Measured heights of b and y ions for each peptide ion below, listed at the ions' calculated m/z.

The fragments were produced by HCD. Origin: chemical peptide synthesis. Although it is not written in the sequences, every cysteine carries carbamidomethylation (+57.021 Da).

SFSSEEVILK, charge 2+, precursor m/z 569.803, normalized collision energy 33
147.11:18% (y1)
235.11:47% (b2)
260.20:25% (y2)
322.14:7% (b3)
373.28:28% (y3)
472.35:14% (y4)
601.39:14% (y5)
730.43:16% (y6)
817.47:29% (y7)
904.50:100% (y8)

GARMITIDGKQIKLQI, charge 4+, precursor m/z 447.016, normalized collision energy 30
129.07:9% (b2)
132.10:40% (y1)
260.16:18% (y2)
285.17:100% (b3)
315.67:32% (b6++)
373.24:21% (y3)
416.21:79% (b4)
464.30:35% (y8++)
521.82:86% (y9++)
529.29:75% (b5)
578.36:60% (y10++)
586.32:23% (b11++)
614.42:23% (y5)
628.88:74% (y11++)
630.34:93% (b6)
642.86:12% (b12++)
742.48:21% (y6)
858.45:12% (b8)
927.60:11% (y8)
1042.63:16% (y9)

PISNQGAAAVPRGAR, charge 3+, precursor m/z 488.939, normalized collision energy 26
211.14:9% (b2)
298.18:2% (b3)
463.27:12% (y10++)
527.30:6% (y11++)
584.32:9% (y12++)
627.84:100% (y13++)
684.38:18% (y14++)

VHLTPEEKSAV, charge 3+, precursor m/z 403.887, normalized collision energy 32
118.09:14% (y1)
189.12:2% (y2)
237.13:61% (b2)
274.66:1% (b5++)
276.16:3% (y3)
350.22:38% (b3)
380.20:20% (y7++)
404.25:100% (y4)
451.27:45% (b4)
533.29:13% (y5)
548.32:2% (b5)
662.34:3% (y6)
677.36:3% (b6)
806.40:3% (b7)